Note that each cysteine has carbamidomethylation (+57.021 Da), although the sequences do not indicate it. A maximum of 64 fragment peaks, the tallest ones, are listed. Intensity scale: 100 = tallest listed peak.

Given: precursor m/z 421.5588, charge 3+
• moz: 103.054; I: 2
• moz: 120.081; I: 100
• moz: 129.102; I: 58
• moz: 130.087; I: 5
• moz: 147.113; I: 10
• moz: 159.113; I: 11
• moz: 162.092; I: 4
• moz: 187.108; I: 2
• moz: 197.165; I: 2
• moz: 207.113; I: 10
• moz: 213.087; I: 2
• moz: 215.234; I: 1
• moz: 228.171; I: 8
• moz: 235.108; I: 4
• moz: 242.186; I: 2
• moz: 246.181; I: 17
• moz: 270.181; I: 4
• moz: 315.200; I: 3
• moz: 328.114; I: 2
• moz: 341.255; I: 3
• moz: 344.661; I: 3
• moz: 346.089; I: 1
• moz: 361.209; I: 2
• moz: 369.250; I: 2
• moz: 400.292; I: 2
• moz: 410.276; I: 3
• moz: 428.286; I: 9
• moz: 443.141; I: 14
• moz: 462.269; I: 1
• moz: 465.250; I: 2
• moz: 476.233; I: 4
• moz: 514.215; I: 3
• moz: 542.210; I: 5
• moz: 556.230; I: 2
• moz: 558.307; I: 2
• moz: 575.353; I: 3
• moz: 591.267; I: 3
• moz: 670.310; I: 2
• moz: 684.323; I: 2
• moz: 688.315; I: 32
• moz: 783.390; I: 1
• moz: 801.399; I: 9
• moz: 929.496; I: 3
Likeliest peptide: FSVKIPDDDVK - 0.99
Chemical formula: C57H91N13O19 | Calculated mass: 1261.6554 Da | Share of listed intensity explained: 93% | Bond coverage: 10 of 10 | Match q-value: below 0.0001 | Measured neutral mass: 1261.655 Da | Order not shown by the fragments: none
Matched peaks:
• moz: 103.054; I: 2; ion: n/a
• moz: 120.081; I: 100; ion: imm. F
• moz: 129.102; I: 58; ion: y1-H2O
• moz: 130.087; I: 5; ion: y1-NH3
• moz: 147.113; I: 10; ion: y1
• moz: 159.113; I: 11; ion: int(SV-CO)
• moz: 162.092; I: 4; ion: n/a
• moz: 187.108; I: 2; ion: int(SV)
• moz: 197.165; I: 2; ion: n/a
• moz: 207.113; I: 10; ion: a2
• moz: 213.087; I: 2; ion: int(PD)
• moz: 215.234; I: 1; ion: n/a
• moz: 228.171; I: 8; ion: y2-H2O
• moz: 235.108; I: 4; ion: b2
• moz: 242.186; I: 2; ion: int(KI)
• moz: 246.181; I: 17; ion: y2
• moz: 270.181; I: 4; ion: n/a
• moz: 315.200; I: 3; ion: int(SVK)
• moz: 328.114; I: 2; ion: int(PDD)
• moz: 341.255; I: 3; ion: int(VKI)
• moz: 344.661; I: 3; ion: y6 2+
• moz: 346.089; I: 1; ion: int(DDD)
• moz: 361.209; I: 2; ion: y3
• moz: 369.250; I: 2; ion: n/a
• moz: 400.292; I: 2; ion: n/a
• moz: 410.276; I: 3; ion: n/a
• moz: 428.286; I: 9; ion: int(SVKI)
• moz: 443.141; I: 14; ion: int(PDDD)
• moz: 462.269; I: 1; ion: b4
• moz: 465.250; I: 2; ion: y8 2+
• moz: 476.233; I: 4; ion: y4
• moz: 514.215; I: 3; ion: n/a
• moz: 542.210; I: 5; ion: int(PDDDV)
• moz: 556.230; I: 2; ion: n/a
• moz: 558.307; I: 2; ion: y10 2+
• moz: 575.353; I: 3; ion: b5
• moz: 591.267; I: 3; ion: y5
• moz: 670.310; I: 2; ion: y6-H2O
• moz: 684.323; I: 2; ion: n/a
• moz: 688.315; I: 32; ion: y6
• moz: 783.390; I: 1; ion: y7-H2O
• moz: 801.399; I: 9; ion: y7
• moz: 929.496; I: 3; ion: y8

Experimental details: Sampled organism(s): Frankia alni ACN14a. The digest was prepared with trypsin. The mass spectrometer used for acquisition was Q Exactive.